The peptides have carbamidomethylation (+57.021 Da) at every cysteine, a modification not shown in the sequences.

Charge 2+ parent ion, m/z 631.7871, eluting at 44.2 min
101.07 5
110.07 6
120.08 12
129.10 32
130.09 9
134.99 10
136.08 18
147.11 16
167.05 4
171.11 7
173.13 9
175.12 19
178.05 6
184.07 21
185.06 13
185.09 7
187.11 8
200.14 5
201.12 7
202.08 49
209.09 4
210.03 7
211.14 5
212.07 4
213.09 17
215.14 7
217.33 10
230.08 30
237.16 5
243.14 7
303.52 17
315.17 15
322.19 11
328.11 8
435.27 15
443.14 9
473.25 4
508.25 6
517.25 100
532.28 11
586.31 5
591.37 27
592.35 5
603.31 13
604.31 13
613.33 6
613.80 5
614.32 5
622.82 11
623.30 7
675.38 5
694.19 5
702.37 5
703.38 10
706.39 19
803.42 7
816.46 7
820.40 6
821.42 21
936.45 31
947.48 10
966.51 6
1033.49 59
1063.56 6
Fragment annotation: y1 +R 175.12, y2 +F 322.19, y3 +I 435.27, y5 +GV 591.37, y6 +D 706.39, y7 +D 821.42, y8 +D 936.45, y9 +P 1033.49, y9²⁺ 517.25, b2 +ND 230.08, y7-H2O 803.42, y9-H2O²⁺ 508.25, b2-H2O 212.07, a2 202.08, internal DP-CO 185.09, internal DP 213.09, internal DPD 328.11, internal DPDD 443.14, imm. F 120.08
Peptide: NDPDDDGVIFR, 0.99
Chemical formula: C53H79N15O21
Theoretical neutral mass: 1261.5575 Da
Precursor error: +1.7 ppm
Share of listed intensity explained: 53%
Bonds covered: 8 of 10
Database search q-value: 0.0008
Order not shown by the fragments: N1-D2, G7-V8

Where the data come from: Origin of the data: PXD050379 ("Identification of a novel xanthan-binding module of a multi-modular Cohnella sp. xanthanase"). The specimen is from Cohnella sp. Experimental condition: strain: 56 VKM B-36720; genome: JAZDQE000000000; material: culture supernatant (secretome); extract: in-gel tryptic digest. The peptides come from proteins digested with trypsin. Spectra were recorded on Q Exactive HF using HCD fragmentation.